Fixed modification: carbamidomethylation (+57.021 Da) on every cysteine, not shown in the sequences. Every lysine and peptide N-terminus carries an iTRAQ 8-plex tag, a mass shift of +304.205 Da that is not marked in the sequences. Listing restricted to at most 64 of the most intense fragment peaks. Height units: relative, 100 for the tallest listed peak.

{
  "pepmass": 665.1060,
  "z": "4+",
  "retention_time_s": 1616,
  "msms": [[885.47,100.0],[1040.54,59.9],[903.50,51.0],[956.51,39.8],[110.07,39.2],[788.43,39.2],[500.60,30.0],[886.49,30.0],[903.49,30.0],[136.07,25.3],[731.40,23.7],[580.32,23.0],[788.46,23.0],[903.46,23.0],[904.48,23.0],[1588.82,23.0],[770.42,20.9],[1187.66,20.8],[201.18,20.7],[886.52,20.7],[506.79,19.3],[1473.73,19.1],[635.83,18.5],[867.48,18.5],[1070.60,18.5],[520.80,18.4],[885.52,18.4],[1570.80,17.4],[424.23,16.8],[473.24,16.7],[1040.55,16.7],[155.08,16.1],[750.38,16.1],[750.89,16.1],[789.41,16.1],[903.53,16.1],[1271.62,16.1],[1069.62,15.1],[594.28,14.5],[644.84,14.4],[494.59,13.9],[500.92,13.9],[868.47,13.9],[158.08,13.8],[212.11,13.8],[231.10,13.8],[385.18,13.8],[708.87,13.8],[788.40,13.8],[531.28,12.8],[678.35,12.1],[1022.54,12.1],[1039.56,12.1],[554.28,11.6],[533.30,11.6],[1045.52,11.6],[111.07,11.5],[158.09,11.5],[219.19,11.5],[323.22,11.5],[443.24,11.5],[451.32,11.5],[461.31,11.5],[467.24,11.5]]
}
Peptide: RGAQADHFTQTALAPGTEVQVR (confidence 0.99)
Precursor mass error: -1.5 ppm
Cleavages seen: 11 of 21
Protein match: Prostaglandin E synthase 3 like (GFM2, A0ABI7WPD0)
Annotated peaks:
110.07	H immonium
158.09	y1-NH3
443.24	y8^2
461.31	b1
635.83	b9-H2O^2
644.84	b9^2
708.87	b10^2
731.40	y6
750.38	b11-H2O^2
770.42	y7-H2O
788.43	y7
788.46	b5
867.48	y8-H2O
868.47	y8-NH3
885.47	y8
903.49	b6
956.51	y9
1022.54	b7-H2O
1040.55	b7
1069.62	y10
1271.62	b9-NH3
1570.80	b12-H2O
1588.82	b12

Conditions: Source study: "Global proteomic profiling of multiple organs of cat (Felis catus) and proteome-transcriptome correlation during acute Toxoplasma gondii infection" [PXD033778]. Sample species: Felis catus. Sample details: time: 7 days post-infection. Peptides were produced with trypsin as the protease. Note that the instrument was TripleTOF 5600.